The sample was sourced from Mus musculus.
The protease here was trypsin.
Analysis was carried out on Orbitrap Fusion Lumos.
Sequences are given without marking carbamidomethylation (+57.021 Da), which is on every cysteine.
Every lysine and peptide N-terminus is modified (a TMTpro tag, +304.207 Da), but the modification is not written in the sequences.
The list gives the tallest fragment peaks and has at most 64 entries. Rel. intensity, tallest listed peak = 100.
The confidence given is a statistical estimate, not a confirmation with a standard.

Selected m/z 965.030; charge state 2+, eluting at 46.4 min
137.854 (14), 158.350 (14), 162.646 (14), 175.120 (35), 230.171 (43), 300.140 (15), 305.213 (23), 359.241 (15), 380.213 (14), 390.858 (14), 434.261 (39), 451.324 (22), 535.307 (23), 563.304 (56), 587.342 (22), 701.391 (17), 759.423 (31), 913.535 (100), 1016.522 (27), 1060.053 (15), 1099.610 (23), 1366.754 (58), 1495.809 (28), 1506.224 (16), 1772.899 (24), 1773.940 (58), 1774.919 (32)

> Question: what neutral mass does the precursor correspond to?
The value is 1928.045 Da, the product of (m/z − 1.00728) and 2.

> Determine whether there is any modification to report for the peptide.
No reportable modification.

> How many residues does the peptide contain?
15 residues long.

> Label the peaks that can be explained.
m/z 175.120: y1
m/z 359.241: y3
m/z 587.342: y5
m/z 701.391: y6
m/z 913.535: y8
m/z 1099.610: y10
m/z 1366.754: y13
m/z 1495.809: y14
m/z 434.261: b1
m/z 563.304: b2
m/z 759.423: b4
m/z 1016.522: b7
m/z 535.307: a2
m/z 300.140: internal-PMA

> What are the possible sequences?
EEPVAADVINPMALR
Est. probability: 0.99

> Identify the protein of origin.
U4/U6.U5 tri-snRNP-associated protein 1 (Sart1, Q9Z315), residues 148 to 162.

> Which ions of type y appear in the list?
y1, y3, y5, y6, y8, y10, y13 and y14.